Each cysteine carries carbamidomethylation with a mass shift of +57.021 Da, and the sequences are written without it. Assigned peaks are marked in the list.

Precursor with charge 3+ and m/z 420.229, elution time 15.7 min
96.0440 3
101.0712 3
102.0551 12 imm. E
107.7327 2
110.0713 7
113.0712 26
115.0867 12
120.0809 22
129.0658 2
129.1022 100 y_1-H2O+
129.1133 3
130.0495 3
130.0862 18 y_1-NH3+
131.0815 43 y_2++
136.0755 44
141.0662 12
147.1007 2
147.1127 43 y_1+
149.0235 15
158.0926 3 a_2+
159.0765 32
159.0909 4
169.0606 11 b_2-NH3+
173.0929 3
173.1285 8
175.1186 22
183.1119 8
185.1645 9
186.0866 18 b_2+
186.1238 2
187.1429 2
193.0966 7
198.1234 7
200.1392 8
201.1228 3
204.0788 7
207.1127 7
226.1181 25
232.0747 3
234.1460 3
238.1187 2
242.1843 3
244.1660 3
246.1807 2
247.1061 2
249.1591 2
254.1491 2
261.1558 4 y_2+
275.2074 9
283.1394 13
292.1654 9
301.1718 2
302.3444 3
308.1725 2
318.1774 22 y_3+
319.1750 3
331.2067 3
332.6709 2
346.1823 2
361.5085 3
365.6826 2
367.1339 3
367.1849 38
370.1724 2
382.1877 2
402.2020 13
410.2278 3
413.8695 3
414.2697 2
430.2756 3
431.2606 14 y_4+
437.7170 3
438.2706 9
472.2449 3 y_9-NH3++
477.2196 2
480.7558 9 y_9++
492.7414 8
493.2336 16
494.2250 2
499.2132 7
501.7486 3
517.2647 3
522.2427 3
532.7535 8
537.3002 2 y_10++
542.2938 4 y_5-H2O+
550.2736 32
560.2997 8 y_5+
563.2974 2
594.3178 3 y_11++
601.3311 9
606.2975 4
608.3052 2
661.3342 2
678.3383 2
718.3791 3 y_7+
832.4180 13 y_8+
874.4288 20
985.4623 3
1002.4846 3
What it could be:
- ANIKNGTELGNK [confident]
PTMs: none; Formula: C52H91N17O19; Share of listed intensity explained: 36%; Bonds covered: 10 of 11; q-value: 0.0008; Neutral mass: 1257.665 Da; Order taken from the database: G6-T7

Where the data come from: The proteins underwent trypsin digestion.